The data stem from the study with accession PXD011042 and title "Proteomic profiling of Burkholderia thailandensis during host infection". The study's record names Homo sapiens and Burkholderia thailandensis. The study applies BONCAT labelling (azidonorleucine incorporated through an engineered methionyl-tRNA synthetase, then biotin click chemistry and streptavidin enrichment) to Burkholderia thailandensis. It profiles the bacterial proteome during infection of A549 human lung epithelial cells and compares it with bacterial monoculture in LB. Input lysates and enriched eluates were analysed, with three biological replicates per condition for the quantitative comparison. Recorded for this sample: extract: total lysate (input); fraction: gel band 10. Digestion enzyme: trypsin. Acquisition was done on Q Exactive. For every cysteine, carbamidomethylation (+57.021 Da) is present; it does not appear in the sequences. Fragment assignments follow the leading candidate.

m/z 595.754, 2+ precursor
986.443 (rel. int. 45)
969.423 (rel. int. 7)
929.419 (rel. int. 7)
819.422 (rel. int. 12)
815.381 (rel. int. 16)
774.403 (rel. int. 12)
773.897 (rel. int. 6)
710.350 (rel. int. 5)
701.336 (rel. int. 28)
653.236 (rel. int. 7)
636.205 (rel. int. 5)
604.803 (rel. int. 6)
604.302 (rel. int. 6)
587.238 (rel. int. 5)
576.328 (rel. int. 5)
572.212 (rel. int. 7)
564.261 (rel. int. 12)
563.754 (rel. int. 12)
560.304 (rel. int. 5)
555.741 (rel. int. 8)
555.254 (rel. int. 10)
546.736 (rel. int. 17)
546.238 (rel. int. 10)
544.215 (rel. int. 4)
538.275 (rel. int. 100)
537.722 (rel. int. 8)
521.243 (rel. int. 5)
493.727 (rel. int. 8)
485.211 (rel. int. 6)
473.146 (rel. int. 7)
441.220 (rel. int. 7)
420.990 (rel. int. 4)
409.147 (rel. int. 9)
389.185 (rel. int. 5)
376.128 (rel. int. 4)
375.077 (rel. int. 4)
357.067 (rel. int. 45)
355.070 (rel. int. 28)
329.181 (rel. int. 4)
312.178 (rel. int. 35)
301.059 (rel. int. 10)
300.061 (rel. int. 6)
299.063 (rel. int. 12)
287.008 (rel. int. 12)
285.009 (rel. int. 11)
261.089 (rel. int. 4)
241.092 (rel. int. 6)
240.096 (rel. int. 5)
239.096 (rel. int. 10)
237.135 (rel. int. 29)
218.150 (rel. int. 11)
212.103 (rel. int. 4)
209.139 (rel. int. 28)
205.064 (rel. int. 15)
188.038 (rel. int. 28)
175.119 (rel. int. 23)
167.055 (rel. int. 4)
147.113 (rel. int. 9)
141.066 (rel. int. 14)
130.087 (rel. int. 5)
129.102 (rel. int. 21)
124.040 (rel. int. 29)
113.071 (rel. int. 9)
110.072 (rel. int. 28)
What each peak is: y1 at 175.119 | y2 at 312.178 | y3 at 441.220 | y4 at 538.275 | y5 at 701.336 | y6 at 815.381 | y7 at 929.419 | y8 at 986.443 | y8++ at 493.727 | b2 at 205.064 | b4 at 376.128 | b6 at 653.236 | y4-NH3 at 521.243 | y8-NH3 at 969.423 | y8-NH3++ at 485.211 | b2-CH4SO at 141.066 | b5-NH3 at 473.146 | b6-NH3 at 636.205 | parent-CH4SO++ at 563.754 | parent-NH3++ at 587.238 | imm H at 110.072 | parent-CH4SO++ iso1 at 564.261
Potential peptides:
1. GM(ox)GNNYPEHR: firm, 99%
Theoretical neutral mass: 1189.4935 Da
Intensity explained: 46%
Organism: Burkholderia thailandensis
Measured neutral mass: 1189.493 Da